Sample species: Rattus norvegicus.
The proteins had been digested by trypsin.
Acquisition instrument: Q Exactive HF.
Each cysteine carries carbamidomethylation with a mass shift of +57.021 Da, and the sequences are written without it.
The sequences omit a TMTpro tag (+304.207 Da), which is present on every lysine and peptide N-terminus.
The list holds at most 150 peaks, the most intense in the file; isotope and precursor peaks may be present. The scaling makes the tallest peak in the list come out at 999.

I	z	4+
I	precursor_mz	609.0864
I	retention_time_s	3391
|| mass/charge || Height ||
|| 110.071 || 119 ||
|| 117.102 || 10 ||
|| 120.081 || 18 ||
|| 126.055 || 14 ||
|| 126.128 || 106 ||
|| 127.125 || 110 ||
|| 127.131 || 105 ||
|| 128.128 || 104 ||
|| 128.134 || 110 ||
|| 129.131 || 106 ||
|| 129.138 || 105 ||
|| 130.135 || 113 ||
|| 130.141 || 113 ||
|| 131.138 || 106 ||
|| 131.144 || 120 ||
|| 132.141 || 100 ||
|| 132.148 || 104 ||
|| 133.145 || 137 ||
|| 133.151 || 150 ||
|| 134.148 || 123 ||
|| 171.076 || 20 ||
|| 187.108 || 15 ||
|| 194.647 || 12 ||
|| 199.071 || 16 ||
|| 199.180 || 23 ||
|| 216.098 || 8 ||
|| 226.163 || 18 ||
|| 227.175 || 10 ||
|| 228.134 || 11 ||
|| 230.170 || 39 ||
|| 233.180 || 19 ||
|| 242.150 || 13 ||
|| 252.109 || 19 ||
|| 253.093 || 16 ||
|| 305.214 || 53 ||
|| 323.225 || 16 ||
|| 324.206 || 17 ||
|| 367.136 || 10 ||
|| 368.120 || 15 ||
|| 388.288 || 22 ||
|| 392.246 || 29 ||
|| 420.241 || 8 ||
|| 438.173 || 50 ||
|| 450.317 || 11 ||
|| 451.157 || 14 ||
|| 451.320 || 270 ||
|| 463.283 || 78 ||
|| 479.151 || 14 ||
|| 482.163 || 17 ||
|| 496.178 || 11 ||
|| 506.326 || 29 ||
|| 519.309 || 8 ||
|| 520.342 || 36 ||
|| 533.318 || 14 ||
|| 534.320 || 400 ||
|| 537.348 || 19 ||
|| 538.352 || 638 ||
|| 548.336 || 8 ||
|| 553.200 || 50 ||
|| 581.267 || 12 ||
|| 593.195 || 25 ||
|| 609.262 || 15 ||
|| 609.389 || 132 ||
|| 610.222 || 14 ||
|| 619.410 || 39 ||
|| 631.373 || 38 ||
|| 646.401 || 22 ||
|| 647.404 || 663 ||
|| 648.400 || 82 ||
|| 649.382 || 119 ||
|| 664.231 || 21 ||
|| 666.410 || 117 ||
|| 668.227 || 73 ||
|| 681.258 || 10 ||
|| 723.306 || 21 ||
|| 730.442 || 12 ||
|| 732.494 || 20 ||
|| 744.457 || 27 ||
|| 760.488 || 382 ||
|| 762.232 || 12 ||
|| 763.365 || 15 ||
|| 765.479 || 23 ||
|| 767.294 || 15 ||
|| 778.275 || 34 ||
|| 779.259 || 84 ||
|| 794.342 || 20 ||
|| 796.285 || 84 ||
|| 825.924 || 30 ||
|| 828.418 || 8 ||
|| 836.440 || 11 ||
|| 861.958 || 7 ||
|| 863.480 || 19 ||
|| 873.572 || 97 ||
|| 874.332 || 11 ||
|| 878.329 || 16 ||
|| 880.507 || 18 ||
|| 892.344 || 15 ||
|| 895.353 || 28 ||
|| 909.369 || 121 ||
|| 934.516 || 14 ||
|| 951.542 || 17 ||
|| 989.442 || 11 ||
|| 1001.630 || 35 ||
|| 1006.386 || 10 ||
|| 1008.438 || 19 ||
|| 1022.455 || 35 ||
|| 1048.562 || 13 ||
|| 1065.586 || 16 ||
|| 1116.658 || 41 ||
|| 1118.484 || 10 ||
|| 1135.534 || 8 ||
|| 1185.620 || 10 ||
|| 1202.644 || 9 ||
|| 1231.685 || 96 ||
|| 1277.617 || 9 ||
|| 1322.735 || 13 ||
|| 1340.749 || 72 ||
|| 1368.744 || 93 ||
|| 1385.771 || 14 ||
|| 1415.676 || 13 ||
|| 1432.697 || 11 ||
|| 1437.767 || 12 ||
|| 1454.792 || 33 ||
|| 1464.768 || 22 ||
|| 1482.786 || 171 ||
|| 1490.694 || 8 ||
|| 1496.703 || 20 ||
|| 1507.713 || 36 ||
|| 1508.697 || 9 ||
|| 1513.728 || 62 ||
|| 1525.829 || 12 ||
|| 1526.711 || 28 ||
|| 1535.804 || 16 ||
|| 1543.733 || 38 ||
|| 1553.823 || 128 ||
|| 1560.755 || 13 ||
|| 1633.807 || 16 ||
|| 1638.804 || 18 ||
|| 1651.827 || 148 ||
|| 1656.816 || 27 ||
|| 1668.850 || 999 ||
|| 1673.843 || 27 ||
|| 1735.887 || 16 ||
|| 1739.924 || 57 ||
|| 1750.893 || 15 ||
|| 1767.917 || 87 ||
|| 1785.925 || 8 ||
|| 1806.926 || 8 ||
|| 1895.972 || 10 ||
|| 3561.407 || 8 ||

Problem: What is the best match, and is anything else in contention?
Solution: SAALLLQN(+0.98)DHNADVQSK
How sure: 98%
Next best: -

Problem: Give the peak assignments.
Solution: 110.071 [immonium H], 126.128 [reporter ion], 127.125 [reporter ion], 127.131 [reporter ion], 128.128 [reporter ion], 128.134 [reporter ion], 129.131 [reporter ion], 129.138 [reporter ion], 130.135 [reporter ion], 130.141 [reporter ion], 131.138 [reporter ion], 131.144 [reporter ion], 132.141 [reporter ion], 132.148 [reporter ion], 133.145 [reporter ion], 133.151 [reporter ion], 134.148 [reporter ion], 199.180 [int. LL-CO], 216.098 [int. QS], 226.163 [y1++], 227.175 [int. LL], 228.134 [int. VQ], 242.150 [int. LQ], 252.109 [int. HN], 253.093 [int. DH], 305.214 [cleaved tag], 367.136 [int. DHN], 368.120 [int. N(+0.98)DH], 392.246 [b1], 438.173 [int. DHNA], 451.320 [y1], 463.283 [b2], 482.163 [int. N(+0.98)DHN], 496.178 [int. QN(+0.98)DH], 506.326 [a3], 520.342 [y2-H2O], 534.320 [b3], 538.352 [y2], 619.410 [a4], 647.404 [b4], 648.400 [y3-H2O], 649.382 [y3-NH3], 666.410 [y3], 732.494 [a5], 760.488 [b5], 765.479 [y4], 825.924 [b13-H2O++], 828.418 [y12-H2O++], 863.480 [y5-NH3], 873.572 [b6], 880.507 [y5], 934.516 [y6-NH3], 951.542 [y6], 1001.630 [b7], 1048.562 [y7-NH3], 1065.586 [y7], 1116.658 [b8], 1185.620 [y8-NH3], 1202.644 [y8], 1231.685 [b9], 1340.749 [a10], 1368.744 [b10], 1415.676 [y10-NH3], 1432.697 [y10], 1454.792 [a11], 1464.768 [b11-H2O], 1482.786 [b11], 1525.829 [a12], 1535.804 [b12-H2O], 1543.733 [y11-NH3], 1553.823 [b12], 1560.755 [y11], 1651.827 [b13-NH3], 1656.816 [y12-NH3], 1668.850 [b13], 1673.843 [y12], 1739.924 [a14], 1750.893 [b14-NH3], 1767.917 [b14], 1895.972 [b15]

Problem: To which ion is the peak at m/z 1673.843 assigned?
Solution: It is y12 at m/z 1673.843: the last 12 residues (LQNDHNADVQSK), charge 1+.

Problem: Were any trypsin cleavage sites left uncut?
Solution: There are none.

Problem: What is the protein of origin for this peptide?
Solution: Ankyrin 2 (Ank2, F1M5N3), residues 203 to 219 (not unique: other genes encoding it, 1).